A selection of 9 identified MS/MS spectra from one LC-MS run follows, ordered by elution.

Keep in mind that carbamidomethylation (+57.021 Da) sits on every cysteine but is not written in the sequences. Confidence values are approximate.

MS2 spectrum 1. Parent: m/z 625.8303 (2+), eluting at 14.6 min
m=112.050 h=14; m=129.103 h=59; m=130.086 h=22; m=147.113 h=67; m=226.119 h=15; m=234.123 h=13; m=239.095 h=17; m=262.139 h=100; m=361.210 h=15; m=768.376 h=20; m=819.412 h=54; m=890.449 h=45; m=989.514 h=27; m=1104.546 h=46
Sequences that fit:
1. NFRTATQAVDK, 0.90
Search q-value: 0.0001
Protein match: Large ribosomal subunit protein bL20 (rplT, A1B4C1)
Observed mass: 1249.646 Da
Fragment annotation: 129.103 = y_1-H2O; 130.086 = y_1-NH3; 147.113 = y_1; 234.123 = a_2; 262.139 = y_2; 361.210 = y_3; 819.412 = b_7; 890.449 = b_8; 989.514 = b_9; 1104.546 = b_10

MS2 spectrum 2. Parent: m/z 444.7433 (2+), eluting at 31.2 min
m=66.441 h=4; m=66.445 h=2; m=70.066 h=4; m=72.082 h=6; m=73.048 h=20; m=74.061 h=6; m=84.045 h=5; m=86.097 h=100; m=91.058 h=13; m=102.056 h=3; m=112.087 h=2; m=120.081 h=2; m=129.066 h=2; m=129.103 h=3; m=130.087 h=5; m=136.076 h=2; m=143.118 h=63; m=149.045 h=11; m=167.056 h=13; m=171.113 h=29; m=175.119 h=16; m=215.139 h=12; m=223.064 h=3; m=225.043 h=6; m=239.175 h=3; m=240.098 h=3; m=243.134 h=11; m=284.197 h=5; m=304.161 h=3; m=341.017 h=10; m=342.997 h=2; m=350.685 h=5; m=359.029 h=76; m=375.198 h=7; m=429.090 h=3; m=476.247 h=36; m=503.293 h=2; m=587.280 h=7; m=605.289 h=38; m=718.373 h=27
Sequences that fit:
1. GLLETAER, 0.99
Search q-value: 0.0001
Protein match: DUF4910 domain-containing protein (Pden_0089, A1AY62)
Observed mass: 887.472 Da
Fragment annotation: 74.061 = imm T; 84.045 = imm E-H2O; 86.097 = imm L/I; 102.056 = imm E; 112.087 = imm R-NH3; 143.118 = a_2; 171.113 = b_2; 175.119 = y_1; 215.139 = LE-CO internal; 243.134 = LE internal; 284.197 = b_3; 304.161 = y_2; 350.685 = y_6-H2O(2+); 375.198 = y_3; 476.247 = y_4; 587.280 = y_5-H2O; 605.289 = y_5; 718.373 = y_6

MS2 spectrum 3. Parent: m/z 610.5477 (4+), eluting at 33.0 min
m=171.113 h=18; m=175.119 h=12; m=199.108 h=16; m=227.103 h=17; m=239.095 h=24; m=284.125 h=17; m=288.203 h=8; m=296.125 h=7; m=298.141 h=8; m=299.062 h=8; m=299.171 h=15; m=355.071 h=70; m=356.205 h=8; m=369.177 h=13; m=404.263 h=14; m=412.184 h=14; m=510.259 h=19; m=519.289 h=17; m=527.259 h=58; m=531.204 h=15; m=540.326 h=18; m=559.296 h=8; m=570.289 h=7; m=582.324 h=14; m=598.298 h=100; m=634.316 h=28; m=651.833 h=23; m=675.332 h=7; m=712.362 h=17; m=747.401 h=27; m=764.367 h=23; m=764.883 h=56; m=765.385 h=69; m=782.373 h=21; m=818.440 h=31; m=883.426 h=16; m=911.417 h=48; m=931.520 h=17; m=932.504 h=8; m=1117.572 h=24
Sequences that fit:
1. SRAPDAPSEPEGQGELALDDKTR, 0.99
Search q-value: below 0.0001
Protein match: Lipoprotein signal peptidase (lspA, A1B5K7)
Observed mass: 2438.162 Da
Fragment annotation: 175.119 = y_1; 199.108 = EP-CO internal; 227.103 = EP internal; 284.125 = APD internal; 404.263 = y_3; 412.184 = PEGQ internal; 510.259 = y_14(3+); 519.289 = y_4; 527.259 = b_5; 559.296 = y_10(2+); 598.298 = b_6; 634.316 = y_5; 651.833 = y_12(2+); 747.401 = y_6; 764.367 = b_8-H2O; 764.883 = y_14(2+); 765.385 = y_14(2+) iso1; 782.373 = b_8; 818.440 = y_7; 883.426 = a_9; 911.417 = b_9; 931.520 = y_8; 1117.572 = y_10

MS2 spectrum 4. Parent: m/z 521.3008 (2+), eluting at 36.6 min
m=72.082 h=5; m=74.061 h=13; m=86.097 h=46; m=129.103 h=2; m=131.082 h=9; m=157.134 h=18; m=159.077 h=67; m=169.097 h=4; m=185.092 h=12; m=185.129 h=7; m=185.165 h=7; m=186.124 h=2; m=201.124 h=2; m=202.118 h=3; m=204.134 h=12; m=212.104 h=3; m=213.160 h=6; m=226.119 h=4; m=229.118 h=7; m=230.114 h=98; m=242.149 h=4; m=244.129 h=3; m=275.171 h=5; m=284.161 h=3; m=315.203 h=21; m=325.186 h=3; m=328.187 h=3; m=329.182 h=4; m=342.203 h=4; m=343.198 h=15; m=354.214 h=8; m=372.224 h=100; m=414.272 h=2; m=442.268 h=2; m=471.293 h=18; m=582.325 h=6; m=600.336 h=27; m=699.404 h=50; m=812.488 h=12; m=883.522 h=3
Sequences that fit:
1. TGAIVEVPAGK, 0.99
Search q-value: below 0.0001
Protein match: ATP synthase subunit alpha (atpA, A1B8N8)
Observed mass: 1040.587 Da
Fragment annotation: 72.082 = imm V; 74.061 = a_1; 86.097 = imm L/I; 129.103 = y_1-H2O; 131.082 = a_2; 157.134 = AI-CO internal; 159.077 = b_2; 169.097 = PA internal; 185.129 = AI internal; 185.165 = IV-CO internal; 186.124 = y_2-H2O; 201.124 = VE-CO internal; 202.118 = a_3; 204.134 = y_2; 212.104 = b_3-H2O; 213.160 = IV internal; 226.119 = PAG internal; 229.118 = VE internal; 230.114 = b_3; 242.149 = GAI internal; 275.171 = y_3; 315.203 = a_4; 325.186 = b_4-H2O; 328.187 = VEV internal; 342.203 = IVE internal; 343.198 = b_4; 354.214 = y_4-H2O; 372.224 = y_4; 414.272 = a_5; 442.268 = b_5; 471.293 = y_5; 582.325 = y_6-H2O; 600.336 = y_6; 699.404 = y_7; 812.488 = y_8; 883.522 = y_9

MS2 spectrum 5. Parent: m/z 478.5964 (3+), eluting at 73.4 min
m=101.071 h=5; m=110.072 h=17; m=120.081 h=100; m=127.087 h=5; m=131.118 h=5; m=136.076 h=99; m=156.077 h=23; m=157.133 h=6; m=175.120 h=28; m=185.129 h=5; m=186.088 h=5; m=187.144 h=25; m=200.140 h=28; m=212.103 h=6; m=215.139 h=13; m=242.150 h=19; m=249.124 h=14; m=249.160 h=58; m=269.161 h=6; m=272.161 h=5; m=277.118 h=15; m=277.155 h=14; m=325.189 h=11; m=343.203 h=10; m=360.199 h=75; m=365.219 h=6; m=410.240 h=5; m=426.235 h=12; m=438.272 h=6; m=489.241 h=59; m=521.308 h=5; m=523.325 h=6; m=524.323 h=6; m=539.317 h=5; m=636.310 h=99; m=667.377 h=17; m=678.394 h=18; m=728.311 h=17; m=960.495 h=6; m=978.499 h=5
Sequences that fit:
1. LQTLGATIFEGQR, 0.99
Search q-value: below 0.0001
Protein match: UDP-N-acetylmuramate--L-alanine ligase (murC, A1BAL4)
Observed mass: 1432.767 Da
Fragment annotation: 101.071 = imm Q; 120.081 = imm F; 175.120 = y_1; 186.088 = GQ internal; 187.144 = TL-CO internal; 215.139 = TL internal; 242.150 = b_2; 249.124 = FE-CO internal; 272.161 = TLG internal; 277.118 = FE internal; 325.189 = b_3-H2O; 360.199 = y_3; 438.272 = b_4-H2O; 489.241 = y_4; 636.310 = y_5; 667.377 = b_7-H2O; 960.495 = y_9-H2O; 978.499 = y_9

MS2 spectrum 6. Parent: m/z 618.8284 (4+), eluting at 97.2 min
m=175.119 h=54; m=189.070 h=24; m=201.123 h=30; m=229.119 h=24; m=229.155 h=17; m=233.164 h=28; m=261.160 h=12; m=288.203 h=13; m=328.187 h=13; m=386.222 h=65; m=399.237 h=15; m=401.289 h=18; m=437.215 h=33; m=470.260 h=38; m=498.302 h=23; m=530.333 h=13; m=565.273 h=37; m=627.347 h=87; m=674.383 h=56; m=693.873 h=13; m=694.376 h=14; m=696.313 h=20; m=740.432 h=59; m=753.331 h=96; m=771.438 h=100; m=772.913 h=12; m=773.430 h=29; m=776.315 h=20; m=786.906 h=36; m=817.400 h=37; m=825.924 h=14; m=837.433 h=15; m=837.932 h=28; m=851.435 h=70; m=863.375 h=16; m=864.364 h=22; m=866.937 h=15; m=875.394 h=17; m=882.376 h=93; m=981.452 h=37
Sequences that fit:
1. RIEVELVEDRFWEPGSEILR, 0.99
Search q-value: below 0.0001
Protein match: Glutathione S-transferase, N-terminal domain (Pden_2289, A1B4D6)
Observed mass: 2471.284 Da
Fragment annotation: 175.119 = y_1; 201.123 = EV-CO internal; 229.119 = EV internal; 288.203 = y_2; 386.222 = y_7(2+); 399.237 = b_3; 401.289 = y_3; 498.302 = b_4; 530.333 = y_4; 627.347 = b_5; 674.383 = y_6; 693.873 = b_11(2+); 694.376 = b_11(2+) iso1; 740.432 = b_6; 771.438 = y_7; 786.906 = b_12(2+); 817.400 = y_13(2+); 851.435 = b_13(2+); 866.937 = y_14(2+)
Another precursor seems to contribute: GMETEVEVVEGMQFDR, 3+, precursor 619.28. Ions: 189.070 = b_2; 437.215 = y_3; 565.273 = y_4; 696.313 = y_5; 753.331 = y_6; 776.315 = b_7; 882.376 = y_7; 981.452 = y_8

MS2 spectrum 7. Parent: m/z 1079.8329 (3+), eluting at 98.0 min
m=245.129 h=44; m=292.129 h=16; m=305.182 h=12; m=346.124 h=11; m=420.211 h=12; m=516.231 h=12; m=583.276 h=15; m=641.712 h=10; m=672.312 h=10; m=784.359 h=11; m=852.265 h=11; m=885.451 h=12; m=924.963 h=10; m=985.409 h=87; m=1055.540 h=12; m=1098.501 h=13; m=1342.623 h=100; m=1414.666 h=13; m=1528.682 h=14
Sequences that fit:
1. LSEEVAQANLAYYQEDAPFISDAEYDASK, 0.90
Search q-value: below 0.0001
Protein match: DNA ligase (ligA, A1B9F5)
Observed mass: 3236.477 Da
Fragment annotation: 245.129 = PF internal; 292.129 = YQ internal; 305.182 = y_3; 346.124 = SEE internal; 420.211 = y_4; 583.276 = y_5; 985.409 = y_9; 1055.540 = b_10; 1098.501 = y_10; 1342.623 = y_12; 1528.682 = y_14

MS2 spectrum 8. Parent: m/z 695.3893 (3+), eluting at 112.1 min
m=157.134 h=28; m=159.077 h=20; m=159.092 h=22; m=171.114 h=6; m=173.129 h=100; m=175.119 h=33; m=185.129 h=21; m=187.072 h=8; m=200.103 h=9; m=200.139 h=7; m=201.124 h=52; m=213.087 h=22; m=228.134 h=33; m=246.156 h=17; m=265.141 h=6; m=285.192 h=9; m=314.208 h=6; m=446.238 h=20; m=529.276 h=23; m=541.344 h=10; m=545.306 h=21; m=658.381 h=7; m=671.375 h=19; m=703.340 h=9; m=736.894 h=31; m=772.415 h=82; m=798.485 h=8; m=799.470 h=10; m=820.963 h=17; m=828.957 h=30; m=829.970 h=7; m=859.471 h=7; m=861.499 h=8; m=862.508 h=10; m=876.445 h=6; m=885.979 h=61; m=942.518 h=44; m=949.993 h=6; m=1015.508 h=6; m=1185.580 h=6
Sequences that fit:
1. SILNIAMLTALCRPNQLR, 0.90
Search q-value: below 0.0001
Protein match: 4-carboxymuconolactone decarboxylase (Pden_3257, A1B742)
Observed mass: 2083.146 Da
Fragment annotation: 157.134 = IA-CO internal; 173.129 = a_2; 175.119 = y_1; 185.129 = IA internal; 200.139 = LN-CO internal; 201.124 = b_2; 228.134 = LN internal; 314.208 = b_3; 671.375 = y_11(2+); 736.894 = y_12(2+); 772.415 = y_13(2+); 828.957 = y_14(2+); 885.979 = y_15(2+); 942.518 = y_16(2+)

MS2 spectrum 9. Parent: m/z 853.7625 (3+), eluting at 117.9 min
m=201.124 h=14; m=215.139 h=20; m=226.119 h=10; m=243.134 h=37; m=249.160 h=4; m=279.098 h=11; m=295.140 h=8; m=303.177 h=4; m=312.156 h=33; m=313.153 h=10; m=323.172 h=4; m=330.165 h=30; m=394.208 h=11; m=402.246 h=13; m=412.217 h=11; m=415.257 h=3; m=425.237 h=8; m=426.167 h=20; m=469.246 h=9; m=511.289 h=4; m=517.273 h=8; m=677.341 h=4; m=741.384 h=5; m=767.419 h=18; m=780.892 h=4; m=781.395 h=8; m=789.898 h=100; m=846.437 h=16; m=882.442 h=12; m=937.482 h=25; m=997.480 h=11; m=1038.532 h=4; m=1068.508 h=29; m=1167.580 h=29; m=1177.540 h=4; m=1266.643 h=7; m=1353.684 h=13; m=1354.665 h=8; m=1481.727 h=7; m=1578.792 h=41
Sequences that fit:
1. LESLFDYLPGASVVADDHLDQVR, 0.99
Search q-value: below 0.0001
Protein match: Transcription-repair-coupling factor (mfd, A1B8N3)
Observed mass: 2558.266 Da
Fragment annotation: 201.124 = SL internal; 215.139 = a_2; 226.119 = PGA internal; 243.134 = b_2; 279.098 = DY internal; 312.156 = b_3-H2O; 313.153 = PGAS internal; 330.165 = b_3; 402.246 = y_3; 412.217 = PGASV internal; 425.237 = b_4-H2O; 426.167 = FDY internal; 511.289 = PGASVV internal; 517.273 = y_4; 677.341 = y_12(2+); 767.419 = y_6; 780.892 = y_15-H2O(2+); 781.395 = y_15-NH3(2+); 789.898 = y_15(2+); 846.437 = y_16(2+); 882.442 = y_7; 997.480 = y_8; 1068.508 = y_9; 1167.580 = y_10; 1266.643 = y_11; 1353.684 = y_12; 1481.727 = y_14; 1578.792 = y_15

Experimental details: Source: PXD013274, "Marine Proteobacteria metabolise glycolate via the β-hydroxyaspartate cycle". Sample organism: Paracoccus denitrificans PD1222. Mid-exponential cells in minimal medium with succinate or glycolate; SDS lysis with heat and sonication, TCEP reduction, iodoacetamide alkylation, SP3 cleanup, trypsin digestion, C18 desalting; LC-MS/MS on Q Exactive. Sample conditions: strain: PD1222; material: cells; time: mid-exponential phase; extract: SDS lysate, tryptic peptides (SP3). Digested with trypsin. Which instrument? Q Exactive.